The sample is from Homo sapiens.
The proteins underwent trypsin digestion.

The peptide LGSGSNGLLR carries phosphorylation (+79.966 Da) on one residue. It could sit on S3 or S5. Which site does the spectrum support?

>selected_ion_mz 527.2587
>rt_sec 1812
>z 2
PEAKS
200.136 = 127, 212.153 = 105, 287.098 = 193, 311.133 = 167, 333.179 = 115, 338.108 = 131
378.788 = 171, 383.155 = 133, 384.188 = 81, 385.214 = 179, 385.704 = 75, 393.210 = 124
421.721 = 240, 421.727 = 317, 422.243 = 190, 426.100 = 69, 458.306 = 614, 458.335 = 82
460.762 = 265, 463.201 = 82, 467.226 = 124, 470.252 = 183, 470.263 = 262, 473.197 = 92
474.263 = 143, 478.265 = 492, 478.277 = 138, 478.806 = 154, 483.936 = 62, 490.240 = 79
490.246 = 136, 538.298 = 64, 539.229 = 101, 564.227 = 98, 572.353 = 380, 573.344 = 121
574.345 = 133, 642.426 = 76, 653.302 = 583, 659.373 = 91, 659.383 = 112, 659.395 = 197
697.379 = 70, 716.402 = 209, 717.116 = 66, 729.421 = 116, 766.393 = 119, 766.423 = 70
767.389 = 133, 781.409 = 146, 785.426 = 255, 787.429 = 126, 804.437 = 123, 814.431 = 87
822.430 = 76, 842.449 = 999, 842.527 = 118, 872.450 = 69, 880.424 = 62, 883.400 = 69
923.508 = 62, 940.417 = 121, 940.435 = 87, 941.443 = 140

Evidence: b3 at 338.108, y6 at 659.383 and y7 at 716.402. Fits S3. Does not fit S5. The answer is S3, corresponding to LGS(+79.97)GSNGLLR.

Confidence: 99%
What each peak is:
y4 458.306
y5 572.353
y6 659.383
y7 716.402
y8 883.400
y9 940.417
b3 338.108
y8-H3PO4 785.426
y8-H3PO4++ 393.210
y9-H3PO4 842.449
y9-H3PO4++ 421.727
b5-H3PO4 384.188
b9-H3PO4 781.409
precursor-H3PO4++ 478.265
internal S(+79.97)GSN 426.100